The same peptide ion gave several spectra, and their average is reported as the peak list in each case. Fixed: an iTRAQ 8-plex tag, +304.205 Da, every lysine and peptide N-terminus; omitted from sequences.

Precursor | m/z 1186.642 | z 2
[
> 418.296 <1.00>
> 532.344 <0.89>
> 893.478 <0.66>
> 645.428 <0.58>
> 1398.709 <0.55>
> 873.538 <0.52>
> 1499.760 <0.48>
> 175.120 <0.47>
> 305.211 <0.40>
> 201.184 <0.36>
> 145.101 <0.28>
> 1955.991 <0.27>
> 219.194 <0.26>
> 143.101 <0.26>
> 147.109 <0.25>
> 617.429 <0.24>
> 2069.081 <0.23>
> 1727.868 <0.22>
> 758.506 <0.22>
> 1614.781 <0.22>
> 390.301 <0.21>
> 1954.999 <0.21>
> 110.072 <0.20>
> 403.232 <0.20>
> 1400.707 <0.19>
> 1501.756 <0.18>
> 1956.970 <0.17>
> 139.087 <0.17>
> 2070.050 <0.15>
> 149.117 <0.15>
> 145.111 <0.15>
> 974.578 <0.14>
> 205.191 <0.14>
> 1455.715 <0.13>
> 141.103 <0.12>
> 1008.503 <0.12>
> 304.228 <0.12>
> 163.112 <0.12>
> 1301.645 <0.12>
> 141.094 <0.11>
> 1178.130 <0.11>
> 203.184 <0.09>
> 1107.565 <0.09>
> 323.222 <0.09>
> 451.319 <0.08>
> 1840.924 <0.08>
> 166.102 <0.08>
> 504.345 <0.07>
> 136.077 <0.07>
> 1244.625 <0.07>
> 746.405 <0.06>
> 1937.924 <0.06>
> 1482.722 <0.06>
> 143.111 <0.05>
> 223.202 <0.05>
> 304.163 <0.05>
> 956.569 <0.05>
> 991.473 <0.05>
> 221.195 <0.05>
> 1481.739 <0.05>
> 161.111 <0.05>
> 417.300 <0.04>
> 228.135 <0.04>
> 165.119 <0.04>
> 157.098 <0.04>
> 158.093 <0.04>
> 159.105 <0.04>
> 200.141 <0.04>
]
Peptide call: INIIDTPGHVDFTIEVER - 0.99
PTMs: only the fixed ones | Explained intensity: 66% | Backbone bonds with an ion: 15 of 17 | From protein: Elongation factor G (fusA, P0A6M8) | Species: Escherichia coli | Residues whose order the peaks leave open: T13-E15
Fragment annotation: 110.072 -> imm. H | 158.093 -> y1-NH3 | 175.120 -> y1 | 200.141 -> internal-NI-CO | 228.135 -> internal-NI | 304.163 -> y2 | 305.211 -> tag ion | 390.301 -> a1 | 403.232 -> y3 | 418.296 -> b1 | 504.345 -> a2 | 532.344 -> b2 | 617.429 -> a3 | 645.428 -> b3 | 746.405 -> y6 | 758.506 -> b4 | 873.538 -> b5 | 893.478 -> y7 | 956.569 -> b6-H2O | 974.578 -> b6 | 991.473 -> y8-NH3 | 1008.503 -> y8 | 1107.565 -> y9 | 1178.130 -> precursor-NH3++ | 1244.625 -> y10 | 1301.645 -> y11 | 1398.709 -> y12 | 1481.739 -> y13-H2O | 1482.722 -> y13-NH3 | 1499.760 -> y13 | 1614.781 -> y14 | 1840.924 -> y16 | 1954.999 -> y17 | 1955.991 -> y17 13C | 1956.970 -> y17 13C2

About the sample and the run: Species of origin: Escherichia coli. The experiment used HCD for fragmentation.